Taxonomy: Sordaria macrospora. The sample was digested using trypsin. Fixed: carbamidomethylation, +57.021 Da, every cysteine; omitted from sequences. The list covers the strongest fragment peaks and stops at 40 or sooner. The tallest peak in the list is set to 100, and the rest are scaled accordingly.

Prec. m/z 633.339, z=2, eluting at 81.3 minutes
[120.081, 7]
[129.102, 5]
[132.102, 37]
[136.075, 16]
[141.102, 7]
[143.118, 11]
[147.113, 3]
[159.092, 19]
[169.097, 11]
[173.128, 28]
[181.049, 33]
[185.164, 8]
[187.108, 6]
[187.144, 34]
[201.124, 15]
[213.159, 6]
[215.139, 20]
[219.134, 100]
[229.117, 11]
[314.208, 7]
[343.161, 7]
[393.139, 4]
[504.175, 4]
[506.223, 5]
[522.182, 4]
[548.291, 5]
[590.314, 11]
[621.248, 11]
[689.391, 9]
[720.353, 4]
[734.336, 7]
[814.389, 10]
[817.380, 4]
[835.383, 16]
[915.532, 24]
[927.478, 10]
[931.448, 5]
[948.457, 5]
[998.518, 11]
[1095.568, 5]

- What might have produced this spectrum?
  - TIVENYDLVSL, 0.90

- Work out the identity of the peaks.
  y1+ at 132.102; y2+ at 219.134; b2+ at 215.139; b3+ at 314.208; b6+ at 720.353; b7+ at 835.383; y2-H2O+ at 201.124; b7-H2O+ at 817.380; b8-NH3+ at 931.448; a2+ at 187.144; int VS-H2O at 169.097; int IV-CO at 185.164; int VS at 187.108; int IV at 213.159; int VE at 229.117; int VEN at 343.161; int NYD at 393.139; int VENY at 506.223; int ENYD at 522.182; imm. Y at 136.075

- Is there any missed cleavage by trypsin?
  No missed sites.

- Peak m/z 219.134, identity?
  The identity of the m/z 219.134 peak is y2+: the last 2 residues (SL), charge 1+.

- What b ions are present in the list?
  b2, b3, b6 and b7.

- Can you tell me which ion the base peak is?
  The peak at m/z 219.134 belongs to y2+, i.e. the last 2 residues (SL), charge 1+.